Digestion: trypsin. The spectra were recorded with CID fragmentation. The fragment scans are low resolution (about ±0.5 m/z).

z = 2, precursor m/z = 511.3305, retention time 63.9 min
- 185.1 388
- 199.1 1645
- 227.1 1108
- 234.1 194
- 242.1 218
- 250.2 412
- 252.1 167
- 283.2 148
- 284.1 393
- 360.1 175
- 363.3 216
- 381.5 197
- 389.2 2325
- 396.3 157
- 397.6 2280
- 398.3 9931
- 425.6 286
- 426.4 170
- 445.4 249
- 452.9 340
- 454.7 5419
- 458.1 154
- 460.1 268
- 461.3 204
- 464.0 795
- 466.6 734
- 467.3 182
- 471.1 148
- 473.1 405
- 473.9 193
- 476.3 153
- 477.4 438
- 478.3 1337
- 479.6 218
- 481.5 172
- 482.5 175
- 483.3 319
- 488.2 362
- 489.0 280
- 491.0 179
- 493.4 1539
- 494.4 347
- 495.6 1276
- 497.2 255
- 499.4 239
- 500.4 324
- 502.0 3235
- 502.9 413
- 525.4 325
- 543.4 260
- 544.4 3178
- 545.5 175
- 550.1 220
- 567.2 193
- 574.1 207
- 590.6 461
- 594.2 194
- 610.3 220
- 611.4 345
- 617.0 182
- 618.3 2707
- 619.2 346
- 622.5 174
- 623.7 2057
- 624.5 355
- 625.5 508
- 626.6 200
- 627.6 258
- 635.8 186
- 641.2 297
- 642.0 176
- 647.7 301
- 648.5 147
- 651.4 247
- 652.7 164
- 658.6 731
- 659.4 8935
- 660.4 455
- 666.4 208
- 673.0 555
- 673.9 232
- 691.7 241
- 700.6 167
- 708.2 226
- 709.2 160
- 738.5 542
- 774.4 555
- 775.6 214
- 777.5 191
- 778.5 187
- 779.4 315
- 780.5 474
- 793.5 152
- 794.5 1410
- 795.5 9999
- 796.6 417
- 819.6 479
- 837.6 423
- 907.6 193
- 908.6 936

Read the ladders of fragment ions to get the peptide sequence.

For precursor m/z 511.3305 and charge 2+: neutral mass 1020.646 Da.

y ladder as read from the C-terminus, with water plus a proton (19.018) as the base:
y? 185.1: +166.1 = a gap, left open
y? 284.1: +99.0 = V
y? 544.4: +260.3 = maybe E + M, or F + L/I, or L/I + M(+15.99), or P + Y; order not shown
y? 659.4: +115.0 = D
y? 795.5: +136.1 = a gap, left open
y? 908.6: +113.1 = L/I
Remaining mass between the last y ion and MH+: 113.1 = L/I

Stepping through the b ions from the N-terminus, beginning from a proton (1.007):
b2 227.1: +226.1 = maybe E + P, or L/I + L/I; order not shown
b? 363.3: +136.2 = a gap, left open
b? 478.3: +115.0 = D
b? 625.5: +147.2 = F
b? 738.5: +113.0 = L/I
b? 837.6: +99.1 = V
Step from the last b ion to MH+ less water: 166.0 = a gap, left open

Result: LL<136.2>DFLV<166.1>, incomplete where a mass is shown. L = Leu or Ile.

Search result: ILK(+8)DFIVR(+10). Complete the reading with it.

K(+8) accounts for the 136.2 gap (calc. 136.109).
R(+10) accounts for the 166.1 gap (calc. 166.109).
Whole peptide: calculated 1020.645 Da, measured 1020.646.

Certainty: 99%
Peak annotations:
185.1 y1+
199.1 a2+
227.1 b2+
284.1 y2+
363.3 b3+
389.2 y6-H2O++
398.3 y6++
454.7 y7++
478.3 b4+
502.0 precursor-H2O++
544.4 y4+
545.5 y4+ 13C
625.5 b5+
626.6 b5+ 13C
659.4 y5+
660.4 y5+ 13C
738.5 b6+
795.5 y6+
796.6 y6+ 13C
819.6 b7-H2O+
837.6 b7+
908.6 y7+